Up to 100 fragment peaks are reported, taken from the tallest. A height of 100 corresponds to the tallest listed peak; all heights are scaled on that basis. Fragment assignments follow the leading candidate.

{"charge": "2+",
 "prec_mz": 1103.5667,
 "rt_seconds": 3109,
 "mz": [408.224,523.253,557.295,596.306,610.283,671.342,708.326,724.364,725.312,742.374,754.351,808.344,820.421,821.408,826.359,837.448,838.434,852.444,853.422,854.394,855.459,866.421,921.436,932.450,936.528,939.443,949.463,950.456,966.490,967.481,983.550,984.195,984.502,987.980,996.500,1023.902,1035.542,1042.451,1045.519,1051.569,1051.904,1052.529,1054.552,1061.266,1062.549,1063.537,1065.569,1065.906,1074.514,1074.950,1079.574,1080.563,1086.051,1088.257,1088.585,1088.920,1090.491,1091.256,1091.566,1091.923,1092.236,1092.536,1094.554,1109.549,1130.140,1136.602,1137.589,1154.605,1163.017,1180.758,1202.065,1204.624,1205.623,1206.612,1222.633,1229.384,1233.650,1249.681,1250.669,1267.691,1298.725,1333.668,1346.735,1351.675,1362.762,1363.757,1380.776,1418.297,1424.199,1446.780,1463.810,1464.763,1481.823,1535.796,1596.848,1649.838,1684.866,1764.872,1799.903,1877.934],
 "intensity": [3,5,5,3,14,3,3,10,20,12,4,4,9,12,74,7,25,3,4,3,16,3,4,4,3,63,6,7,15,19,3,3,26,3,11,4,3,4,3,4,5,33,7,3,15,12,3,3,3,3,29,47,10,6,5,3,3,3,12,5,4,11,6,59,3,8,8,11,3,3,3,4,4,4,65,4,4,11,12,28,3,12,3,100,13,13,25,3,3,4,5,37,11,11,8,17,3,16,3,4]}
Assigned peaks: 408.22 -> y3; 523.25 -> y4; 557.30 -> b5; 610.28 -> y5; 671.34 -> b6; 724.36 -> b7-H2O; 725.31 -> y6; 742.37 -> b7; 808.34 -> y7-H2O; 826.36 -> y7; 837.45 -> b8-H2O; 838.43 -> b8-NH3; 855.46 -> b8; 921.44 -> y8-H2O; 939.44 -> y8; 966.49 -> b9-H2O; 967.48 -> b9-NH3; 984.50 -> b9; 987.98 -> y18-NH3^2; 996.50 -> y18^2; 1052.53 -> y9; 1079.57 -> b10-H2O; 1080.56 -> b10-NH3; 1094.55 -> p-H2O^2; 1109.55 -> y10; 1136.60 -> b11-H2O; 1137.59 -> b11-NH3; 1154.61 -> b11; 1204.62 -> y11-H2O; 1205.62 -> y11-H2O M+1; 1222.63 -> y11; 1249.68 -> b12-H2O; 1250.67 -> b12-NH3; 1267.69 -> b12; 1333.67 -> y12-H2O; 1351.68 -> y12; 1362.76 -> b13-H2O; 1363.76 -> b13-NH3; 1380.78 -> b13; 1463.81 -> b14-H2O; 1464.76 -> y13; 1481.82 -> b14; 1535.80 -> y14; 1596.85 -> b15; 1649.84 -> y15; 1764.87 -> y16
Possible peptides:
#1 TLNIDNAIEIGLLTDSDNFK: 0.99
Formula: C96H156N24O35
Theoretical neutral mass: 2205.1165 Da
Error: +1.1 ppm
Backbone bonds with an ion: 15 of 19
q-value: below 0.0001
Protein match: Phosphoribosylformylglycinamidine synthase subunit PurL (purL, P65900)
Position in protein: 679-698
Precursor neutral mass: 2205.119 Da
Order not shown by the fragments: T1-L2, N3-I4, N18-K20

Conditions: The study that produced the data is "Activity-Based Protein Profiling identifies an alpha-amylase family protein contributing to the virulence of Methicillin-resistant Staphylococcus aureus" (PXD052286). Derived from Staphylococcus aureus. Live cells labelled with biotinylated probes (2 µM) or DMSO, lysed in RIPA, streptavidin enrichment, on-bead trypsin digestion, C18 cleanup; nanoLC C18 60 min gradient, Orbitrap Exploris 480 DDA Top20; Proteome Discoverer 2.5. Sample details: strain: USA300 JE2; material: cells; medium: tryptic soy agar with 100 mM MgCl2; time: 24 h growth; extract: streptavidin enrichment of probe-labelled proteins. Proteins were subjected to digestion with trypsin. MS2 fragmentation method: CID.